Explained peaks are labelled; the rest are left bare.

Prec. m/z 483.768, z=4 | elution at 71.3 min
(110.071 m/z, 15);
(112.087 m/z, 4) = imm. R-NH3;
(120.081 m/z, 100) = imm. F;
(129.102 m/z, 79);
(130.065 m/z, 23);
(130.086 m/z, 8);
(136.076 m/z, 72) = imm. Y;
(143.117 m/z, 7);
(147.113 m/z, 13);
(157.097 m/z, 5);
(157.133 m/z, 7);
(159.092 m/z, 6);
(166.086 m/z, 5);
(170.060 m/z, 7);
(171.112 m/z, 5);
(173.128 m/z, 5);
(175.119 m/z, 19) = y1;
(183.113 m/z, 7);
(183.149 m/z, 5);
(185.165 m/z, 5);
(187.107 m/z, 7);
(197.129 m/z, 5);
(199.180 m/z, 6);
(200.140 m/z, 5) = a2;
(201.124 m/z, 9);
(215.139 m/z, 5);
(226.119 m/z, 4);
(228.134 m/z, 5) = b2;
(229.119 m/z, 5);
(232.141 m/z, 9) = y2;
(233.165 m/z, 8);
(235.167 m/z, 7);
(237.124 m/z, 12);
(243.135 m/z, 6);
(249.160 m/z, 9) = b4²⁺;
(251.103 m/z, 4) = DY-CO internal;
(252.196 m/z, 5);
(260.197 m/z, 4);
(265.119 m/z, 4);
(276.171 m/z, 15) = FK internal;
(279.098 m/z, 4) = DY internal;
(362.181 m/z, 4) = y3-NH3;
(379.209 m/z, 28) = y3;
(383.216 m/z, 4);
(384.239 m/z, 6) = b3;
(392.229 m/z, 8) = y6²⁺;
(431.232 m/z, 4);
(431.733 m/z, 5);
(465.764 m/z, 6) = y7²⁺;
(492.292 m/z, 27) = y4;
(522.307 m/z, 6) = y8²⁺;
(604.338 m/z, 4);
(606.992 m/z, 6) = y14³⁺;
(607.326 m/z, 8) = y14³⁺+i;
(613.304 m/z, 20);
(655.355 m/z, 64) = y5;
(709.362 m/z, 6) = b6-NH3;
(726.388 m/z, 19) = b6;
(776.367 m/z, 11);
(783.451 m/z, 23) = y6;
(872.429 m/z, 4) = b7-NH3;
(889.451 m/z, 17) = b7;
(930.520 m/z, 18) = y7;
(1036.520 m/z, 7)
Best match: LNRINDYLFKYIFGR (confident)
Modified residues: none; Elemental formula: C92H138N24O22; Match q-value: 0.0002

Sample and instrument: The proteins were cleaved with trypsin. Acquired on Orbitrap Exploris 480 with HCD.